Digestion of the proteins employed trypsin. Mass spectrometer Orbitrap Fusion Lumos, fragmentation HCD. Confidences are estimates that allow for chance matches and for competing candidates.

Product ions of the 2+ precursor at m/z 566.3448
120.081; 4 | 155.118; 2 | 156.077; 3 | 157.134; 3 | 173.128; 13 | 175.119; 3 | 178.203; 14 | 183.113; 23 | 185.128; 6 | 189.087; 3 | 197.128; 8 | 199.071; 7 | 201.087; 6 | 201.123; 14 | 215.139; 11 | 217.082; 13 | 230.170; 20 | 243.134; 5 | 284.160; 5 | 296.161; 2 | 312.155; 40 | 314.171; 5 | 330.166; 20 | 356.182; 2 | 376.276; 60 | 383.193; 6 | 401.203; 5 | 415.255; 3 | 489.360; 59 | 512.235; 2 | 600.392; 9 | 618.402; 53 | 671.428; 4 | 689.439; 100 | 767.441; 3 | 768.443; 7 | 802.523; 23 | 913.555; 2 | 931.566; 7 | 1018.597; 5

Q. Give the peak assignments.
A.
376.276 → y1 +K(+229.16)
489.360 → y2 +L
618.402 → y3 +E
689.439 → y4 +A
802.523 → y5 +I
931.566 → y6 +E
1018.597 → y7 +S
201.123 → b2 +LS
330.166 → b3 +E
600.392 → y3-H2O
671.428 → y4-H2O
913.555 → y6-H2O
183.113 → b2-H2O
312.155 → b3-H2O
173.128 → a2
157.134 → int IA-CO
185.128 → int IA
189.087 → int SE-CO
199.071 → int SE-H2O
201.087 → int AE
215.139 → int EI-CO
217.082 → int SE
243.134 → int EI
296.161 → int EIA-H2O
314.171 → int EIA
401.203 → int SEIA
230.170 → whole tag

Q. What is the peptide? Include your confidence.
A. LSEIAELK(+229.16) [0.99]

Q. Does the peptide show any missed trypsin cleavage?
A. Count: 0.